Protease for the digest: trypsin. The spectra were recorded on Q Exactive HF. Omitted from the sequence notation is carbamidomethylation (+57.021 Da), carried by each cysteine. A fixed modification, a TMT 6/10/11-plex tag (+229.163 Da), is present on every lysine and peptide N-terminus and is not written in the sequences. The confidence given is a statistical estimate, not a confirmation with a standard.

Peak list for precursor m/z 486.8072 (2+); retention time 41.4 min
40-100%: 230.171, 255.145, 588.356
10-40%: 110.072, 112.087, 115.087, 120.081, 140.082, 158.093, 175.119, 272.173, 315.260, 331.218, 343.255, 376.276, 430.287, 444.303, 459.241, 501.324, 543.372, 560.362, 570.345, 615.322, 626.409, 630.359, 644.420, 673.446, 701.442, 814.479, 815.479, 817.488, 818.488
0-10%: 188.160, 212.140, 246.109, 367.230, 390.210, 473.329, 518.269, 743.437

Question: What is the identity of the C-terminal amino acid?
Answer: R, that is, arginine.

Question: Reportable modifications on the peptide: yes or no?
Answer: No, there is none to report.

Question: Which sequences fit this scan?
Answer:
1) ISASLPR, 99%

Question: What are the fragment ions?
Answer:
ion	m/z
immonium R-NH3	112.09
y1-NH3	158.09
y1	175.12
cleaved tag	230.17
int(SAS)	246.11
y2-NH3	255.15
y2	272.17
a1	315.26
b1	343.26
b2	430.29
a3	473.33
b3	501.32
a4	560.36
b4-H2O	570.35
b4	588.36
y6	630.36
a5	673.45
b5	701.44

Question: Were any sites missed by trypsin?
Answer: Missed cleavages: none.

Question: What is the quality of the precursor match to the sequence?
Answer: Computed m/z 486.8056, giving +3.3 ppm error.

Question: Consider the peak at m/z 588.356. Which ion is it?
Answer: Ion b4 is the peak at m/z 588.356: the first 4 residues (ISAS), charge 1+.

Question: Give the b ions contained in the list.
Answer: b1, b2, b3, b4 and b5.